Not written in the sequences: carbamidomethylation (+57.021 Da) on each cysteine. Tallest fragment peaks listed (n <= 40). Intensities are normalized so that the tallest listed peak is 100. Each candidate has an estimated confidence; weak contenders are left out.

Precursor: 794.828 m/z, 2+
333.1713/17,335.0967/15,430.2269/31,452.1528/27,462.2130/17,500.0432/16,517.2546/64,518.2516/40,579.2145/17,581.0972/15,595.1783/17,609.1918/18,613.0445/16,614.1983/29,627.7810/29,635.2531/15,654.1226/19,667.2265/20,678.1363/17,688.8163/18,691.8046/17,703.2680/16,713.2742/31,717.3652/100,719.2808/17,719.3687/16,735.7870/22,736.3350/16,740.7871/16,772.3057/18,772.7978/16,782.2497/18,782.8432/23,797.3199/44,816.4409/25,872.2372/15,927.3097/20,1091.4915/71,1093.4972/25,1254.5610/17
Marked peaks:
333.1713 → y3
430.2269 → y4
517.2546 → y5
717.3652 → y7
816.4409 → y8
1091.4915 → y10
1254.5610 → y11
627.7810 → y11^2
335.0967 → b3
595.1783 → b5-H2O
Candidate peptides:
  SCSYN(deam)CVTVSPDAK - almost certain, 99%
Mods: deamidation on N5; Monoisotopic mass: 1587.6545 Da; Cleavages seen: 7 of 13; Measured neutral mass: 1587.641 Da

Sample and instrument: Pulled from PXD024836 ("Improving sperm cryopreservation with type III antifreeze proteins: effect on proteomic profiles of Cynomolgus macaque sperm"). Recorded for this sample: organism: Macaca fascicularis; material: sperm. The digest was prepared with trypsin. Spectra from timsTOF Pro.